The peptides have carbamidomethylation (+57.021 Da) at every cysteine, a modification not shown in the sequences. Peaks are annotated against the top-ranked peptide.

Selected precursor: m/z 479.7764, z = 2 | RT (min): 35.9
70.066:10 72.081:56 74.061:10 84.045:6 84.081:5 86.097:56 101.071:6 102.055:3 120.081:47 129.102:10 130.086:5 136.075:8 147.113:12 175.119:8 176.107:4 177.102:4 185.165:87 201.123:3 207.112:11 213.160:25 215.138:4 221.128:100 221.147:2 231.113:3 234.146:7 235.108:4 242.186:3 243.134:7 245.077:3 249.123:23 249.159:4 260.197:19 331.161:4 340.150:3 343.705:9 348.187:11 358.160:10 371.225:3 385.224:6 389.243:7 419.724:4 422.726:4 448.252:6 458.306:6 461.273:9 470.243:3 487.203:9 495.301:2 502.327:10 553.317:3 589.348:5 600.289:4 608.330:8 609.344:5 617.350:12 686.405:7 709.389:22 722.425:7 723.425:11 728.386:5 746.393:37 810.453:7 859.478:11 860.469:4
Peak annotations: 147.113 y1+; 260.197 y2+; 389.243 y3+; 502.327 y4+; 617.350 y5+; 746.393 y6+; 859.478 y7+; 213.160 b2+; 129.102 y1-H2O+; 130.086 y1-NH3+; 242.186 y2-H2O+; 371.225 y3-H2O+; 728.386 y6-H2O+; 185.165 a2+; 215.138 internal LE-CO; 243.134 internal LE; 245.077 internal ED; 340.150 internal LED-H2O; 358.160 internal LED; 487.203 internal EDIE; 72.081 imm(V); 84.045 imm(E-H2O); 84.081 imm(K-NH3); 86.097 imm(L/I); 102.055 imm(E)
Putative IDs:
  VLEDIELK: 0.99
Formula: C43H75N9O15; Precursor error: -0.0 ppm; Matched intensity: 51%; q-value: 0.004

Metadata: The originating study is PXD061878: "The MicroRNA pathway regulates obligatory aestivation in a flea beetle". organism=Psylliodes chrysocephalus. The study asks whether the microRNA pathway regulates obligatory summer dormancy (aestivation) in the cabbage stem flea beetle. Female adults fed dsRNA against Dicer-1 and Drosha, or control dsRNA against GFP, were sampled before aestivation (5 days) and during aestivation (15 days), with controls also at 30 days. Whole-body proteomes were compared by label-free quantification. Conditions of this sample: material: whole body, adult females (pool of 4). Peptides were generated by digestion with trypsin. Precursors were fragmented using HCD; instrument: Q Exactive.